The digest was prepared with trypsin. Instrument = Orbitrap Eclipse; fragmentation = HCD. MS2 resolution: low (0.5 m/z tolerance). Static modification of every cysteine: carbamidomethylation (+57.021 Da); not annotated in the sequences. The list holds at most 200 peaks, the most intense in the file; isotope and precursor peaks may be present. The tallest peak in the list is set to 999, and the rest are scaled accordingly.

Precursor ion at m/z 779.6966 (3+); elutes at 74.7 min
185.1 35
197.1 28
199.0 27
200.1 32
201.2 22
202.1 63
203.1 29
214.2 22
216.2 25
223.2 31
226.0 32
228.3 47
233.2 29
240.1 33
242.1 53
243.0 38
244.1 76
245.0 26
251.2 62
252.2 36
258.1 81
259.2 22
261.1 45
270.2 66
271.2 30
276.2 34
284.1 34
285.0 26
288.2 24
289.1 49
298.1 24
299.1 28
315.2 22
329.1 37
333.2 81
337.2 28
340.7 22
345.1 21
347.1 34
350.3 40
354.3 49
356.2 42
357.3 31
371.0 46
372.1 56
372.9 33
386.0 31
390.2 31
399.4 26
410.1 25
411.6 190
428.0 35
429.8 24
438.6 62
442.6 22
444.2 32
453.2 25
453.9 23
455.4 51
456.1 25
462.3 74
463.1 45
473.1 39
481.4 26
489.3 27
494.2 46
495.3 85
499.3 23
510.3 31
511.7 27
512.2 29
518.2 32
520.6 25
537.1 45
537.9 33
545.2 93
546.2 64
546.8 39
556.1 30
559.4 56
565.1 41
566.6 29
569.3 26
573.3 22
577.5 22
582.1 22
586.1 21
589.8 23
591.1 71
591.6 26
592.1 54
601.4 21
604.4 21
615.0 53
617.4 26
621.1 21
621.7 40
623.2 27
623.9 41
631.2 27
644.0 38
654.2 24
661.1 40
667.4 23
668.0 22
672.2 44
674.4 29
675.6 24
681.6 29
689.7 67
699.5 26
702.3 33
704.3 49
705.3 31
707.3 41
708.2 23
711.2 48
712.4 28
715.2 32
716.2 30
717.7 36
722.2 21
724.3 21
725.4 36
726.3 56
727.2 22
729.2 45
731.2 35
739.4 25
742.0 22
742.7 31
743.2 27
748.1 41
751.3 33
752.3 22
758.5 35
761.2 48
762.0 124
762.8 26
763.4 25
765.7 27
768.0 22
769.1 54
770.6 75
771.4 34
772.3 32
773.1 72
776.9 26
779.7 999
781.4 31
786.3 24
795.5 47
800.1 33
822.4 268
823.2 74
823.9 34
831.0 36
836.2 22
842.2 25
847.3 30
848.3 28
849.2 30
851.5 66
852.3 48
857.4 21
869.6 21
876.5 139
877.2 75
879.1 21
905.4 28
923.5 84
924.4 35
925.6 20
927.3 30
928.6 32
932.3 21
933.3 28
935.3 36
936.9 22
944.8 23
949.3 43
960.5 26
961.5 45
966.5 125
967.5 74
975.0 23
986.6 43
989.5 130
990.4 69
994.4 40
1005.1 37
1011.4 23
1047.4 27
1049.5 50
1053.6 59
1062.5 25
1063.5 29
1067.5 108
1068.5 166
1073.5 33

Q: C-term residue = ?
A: R, that is, arginine.

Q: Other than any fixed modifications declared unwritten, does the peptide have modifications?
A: Nope.

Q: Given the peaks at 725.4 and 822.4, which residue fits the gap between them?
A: The interval measures 97.0 and matches proline (P), residue mass 97.1.

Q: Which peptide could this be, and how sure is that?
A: DRLCPSFLQEPATPCAFGDR
How sure: confident
Other possibilities: nothing close

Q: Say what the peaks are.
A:
  494.2 y(4)
  725.4 y(6) +CA
  822.4 y(7) +P
  923.5 y(8) +T
  994.4 y(9) +A
  545.2 b(4)
  876.5 b(7) +PSF
  989.5 b(8) +L
  495.3 b(8) 2+
  758.5 b(13) 2+
  924.4 y(8) iso1
  990.4 b(8) iso1

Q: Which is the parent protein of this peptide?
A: tRNA-dihydrouridine(47) synthase [NAD(P)(+)]-like (Dus3l, Q91XI1), residues 110 to 129.

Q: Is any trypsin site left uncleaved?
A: 1, located after R2.

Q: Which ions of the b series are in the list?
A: b4, b7, b8 and b13.